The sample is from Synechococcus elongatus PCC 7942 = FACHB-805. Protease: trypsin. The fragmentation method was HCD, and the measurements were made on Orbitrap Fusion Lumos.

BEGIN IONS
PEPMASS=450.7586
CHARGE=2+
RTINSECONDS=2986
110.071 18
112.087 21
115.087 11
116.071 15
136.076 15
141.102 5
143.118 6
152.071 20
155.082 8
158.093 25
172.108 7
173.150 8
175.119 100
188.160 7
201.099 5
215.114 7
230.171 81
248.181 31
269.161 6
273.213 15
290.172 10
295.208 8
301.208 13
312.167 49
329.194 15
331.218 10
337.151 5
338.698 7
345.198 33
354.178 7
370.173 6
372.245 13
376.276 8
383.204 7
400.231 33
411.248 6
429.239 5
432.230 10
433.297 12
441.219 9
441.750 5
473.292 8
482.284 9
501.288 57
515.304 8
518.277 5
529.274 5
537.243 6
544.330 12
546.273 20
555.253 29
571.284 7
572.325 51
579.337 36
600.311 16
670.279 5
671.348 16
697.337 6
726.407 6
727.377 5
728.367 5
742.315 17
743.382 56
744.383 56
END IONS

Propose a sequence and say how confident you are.
[+229.1629]-AAEAPGR, high, 99%

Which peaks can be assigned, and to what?
R-NH3 immonium	112.087
y1-NH3	158.093
y1	175.119
y2-NH3	215.114
cleaved tag	230.171
a1	273.213
b1	301.208
y3-NH3	312.167
y3	329.194
b2	372.245
y4-NH3	383.204
y4	400.231
parent-H2O++	441.750
a3	473.292
b3	501.288
y5	529.274
a4	544.330
b4	572.325
y6	600.311
b6	726.407